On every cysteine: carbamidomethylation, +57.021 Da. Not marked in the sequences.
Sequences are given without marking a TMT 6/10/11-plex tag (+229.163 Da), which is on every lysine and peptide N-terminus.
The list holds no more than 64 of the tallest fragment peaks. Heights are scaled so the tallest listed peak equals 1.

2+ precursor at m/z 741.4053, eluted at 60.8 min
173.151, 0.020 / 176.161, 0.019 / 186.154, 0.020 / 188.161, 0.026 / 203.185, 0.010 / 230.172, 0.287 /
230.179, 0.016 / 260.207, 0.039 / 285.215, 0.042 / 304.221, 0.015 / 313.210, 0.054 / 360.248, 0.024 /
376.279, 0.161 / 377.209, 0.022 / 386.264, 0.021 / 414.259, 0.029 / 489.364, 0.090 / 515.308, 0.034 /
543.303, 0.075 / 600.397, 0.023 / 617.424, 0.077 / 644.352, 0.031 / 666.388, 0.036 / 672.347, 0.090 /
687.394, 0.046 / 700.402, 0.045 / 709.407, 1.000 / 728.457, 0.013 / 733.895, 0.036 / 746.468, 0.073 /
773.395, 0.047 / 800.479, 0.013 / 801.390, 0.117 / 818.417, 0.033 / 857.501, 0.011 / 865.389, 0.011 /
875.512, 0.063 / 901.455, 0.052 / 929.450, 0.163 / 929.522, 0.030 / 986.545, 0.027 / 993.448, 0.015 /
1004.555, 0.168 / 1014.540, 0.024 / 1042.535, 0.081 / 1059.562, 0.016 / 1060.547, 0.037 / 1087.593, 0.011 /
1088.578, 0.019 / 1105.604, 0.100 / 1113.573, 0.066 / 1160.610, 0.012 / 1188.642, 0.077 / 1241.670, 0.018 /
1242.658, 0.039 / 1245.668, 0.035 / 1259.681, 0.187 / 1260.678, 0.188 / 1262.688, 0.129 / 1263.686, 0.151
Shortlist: {"M[Oxidation]TEEEQLK": 0.99}
Elemental formula: C57[13C]8H110N12[15N]2O22S; Bonds covered: 7 of 7; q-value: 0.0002; Source protein: Arsenate reductase and related (Dhaf_2269, B8FST9); Species: Desulfitobacterium hafniense; Precursor neutral mass: 1480.796 Da
Peak annotations: prec-CH4SO++ (709.407); whole tag (230.172); y6+ (1004.555); b6-CH4SO+ (929.450); y1+ (376.279); b5-CH4SO+ (801.390); y7+ (1105.604); b4-CH4SO+ (672.347); y2+ (489.364); b7-CH4SO+ (1042.535); y3+ (617.424); b3-CH4SO+ (543.303); y4+ (746.468); y5+ (875.512); b2-CH4SO+ (414.259); y6-H2O+ (986.545); y3-NH3+ (600.397); b1+ (377.209); y7-NH3+ (1088.578); b6+ (993.448); y4-H2O+ (728.457); y7-H2O+ (1087.593); b5+ (865.389); y5-H2O+ (857.501)

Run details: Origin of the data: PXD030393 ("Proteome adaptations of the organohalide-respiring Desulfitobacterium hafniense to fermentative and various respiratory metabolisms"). The analysed material came from Desulfitobacterium hafniense DCB-2. Experimental condition: strain: DCB-2; material: cells; extract: OFF-Gel peptide fraction; fraction: 01. The protease here was trypsin. For these measurements the instrument was Orbitrap Fusion Lumos and fragmentation was done by HCD.